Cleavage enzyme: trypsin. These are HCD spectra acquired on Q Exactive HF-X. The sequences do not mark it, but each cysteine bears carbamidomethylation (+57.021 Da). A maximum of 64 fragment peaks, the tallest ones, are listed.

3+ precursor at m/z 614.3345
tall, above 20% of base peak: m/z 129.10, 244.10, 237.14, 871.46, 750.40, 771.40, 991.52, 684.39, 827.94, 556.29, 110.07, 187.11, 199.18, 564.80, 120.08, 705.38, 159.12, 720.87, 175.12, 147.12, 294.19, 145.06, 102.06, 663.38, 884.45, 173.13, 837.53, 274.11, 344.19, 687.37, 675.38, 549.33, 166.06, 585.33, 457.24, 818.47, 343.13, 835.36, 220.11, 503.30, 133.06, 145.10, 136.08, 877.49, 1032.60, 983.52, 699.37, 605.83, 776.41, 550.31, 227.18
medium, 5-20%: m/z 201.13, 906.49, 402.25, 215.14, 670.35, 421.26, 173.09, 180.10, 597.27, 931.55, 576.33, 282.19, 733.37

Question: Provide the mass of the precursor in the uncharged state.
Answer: Evaluating 3 × (m/z − 1.00728) gives 1839.982 Da.

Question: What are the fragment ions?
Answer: 129.10 y1-H2O, 871.46 y16++, 771.40 y14++, 827.94 y15++, 187.11 b2, 120.08 immonium F, 159.12 a2, 720.87 y13++, 147.12 y1, 294.19 y2, 102.06 immonium E, 457.24 b9-H2O++, 605.83 y11++, 670.35 y12++, 282.19 b3-H2O

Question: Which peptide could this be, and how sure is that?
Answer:
#1 VSLTTEGDKTDLTSVFK: 99%

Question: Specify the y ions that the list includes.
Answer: y1, y2, y11, y12, y13, y14, y15 and y16.

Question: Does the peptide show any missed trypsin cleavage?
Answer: 1; cleavage was missed after K9.